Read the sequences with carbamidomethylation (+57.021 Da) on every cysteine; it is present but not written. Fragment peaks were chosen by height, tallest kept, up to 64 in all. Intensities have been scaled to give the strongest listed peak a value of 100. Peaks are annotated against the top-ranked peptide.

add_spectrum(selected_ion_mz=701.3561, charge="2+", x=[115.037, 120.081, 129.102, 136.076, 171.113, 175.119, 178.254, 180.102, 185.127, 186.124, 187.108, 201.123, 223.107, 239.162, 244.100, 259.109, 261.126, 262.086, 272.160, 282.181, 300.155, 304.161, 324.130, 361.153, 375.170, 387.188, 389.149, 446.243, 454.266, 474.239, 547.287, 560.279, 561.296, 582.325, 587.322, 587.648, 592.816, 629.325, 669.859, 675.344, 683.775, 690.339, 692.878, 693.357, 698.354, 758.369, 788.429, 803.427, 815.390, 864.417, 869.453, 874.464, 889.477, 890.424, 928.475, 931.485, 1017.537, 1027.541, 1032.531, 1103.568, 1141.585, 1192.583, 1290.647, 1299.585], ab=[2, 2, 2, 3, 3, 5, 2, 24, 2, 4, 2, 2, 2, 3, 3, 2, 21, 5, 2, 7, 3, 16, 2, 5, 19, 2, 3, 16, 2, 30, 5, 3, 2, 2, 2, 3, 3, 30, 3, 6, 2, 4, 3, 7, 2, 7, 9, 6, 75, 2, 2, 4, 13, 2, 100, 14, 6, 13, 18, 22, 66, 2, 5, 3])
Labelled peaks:
internal IG	171.113
y1	175.119
b2	261.126
internal M[Oxidation]N	262.086
internal IGE	300.155
y2	304.161
internal M[Oxidation]NV	361.153
b3	375.170
a4	446.243
b4	474.239
b5	587.322
y5	629.325
y6	758.369
y7	815.390
y8	928.475
y9	1027.541
y10	1141.585
First choice: IM[Oxidation]NVIGEPIDER
Assignment confidence: confident, 99%
Mods: oxidation on M2
Chemical formula: C59H100N16O21S
Calculated monoisotopic mass: 1400.6970 Da
Precursor mass error: +0.5 ppm
Intensity explained: 65%
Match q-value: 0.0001
Protein match: ATP synthase F(1) complex subunit beta, mitochondrial (ATP5F1B, P06576)

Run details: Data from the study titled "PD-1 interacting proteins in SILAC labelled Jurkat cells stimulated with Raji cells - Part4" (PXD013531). organism=Homo sapiens. Recorded for this sample: strain: Jurkat T cells with heavy-labelled Raji B cells; material: PD-1-OST affinity-purified complexes from cell lysate; extract: Strep-Tactin affinity purification. Peptides were produced with trypsin as the protease. Spectra were acquired on Orbitrap Fusion Lumos. Peaks come from MaxQuant's processed lists, in which most multiply charged fragments are given as 1+.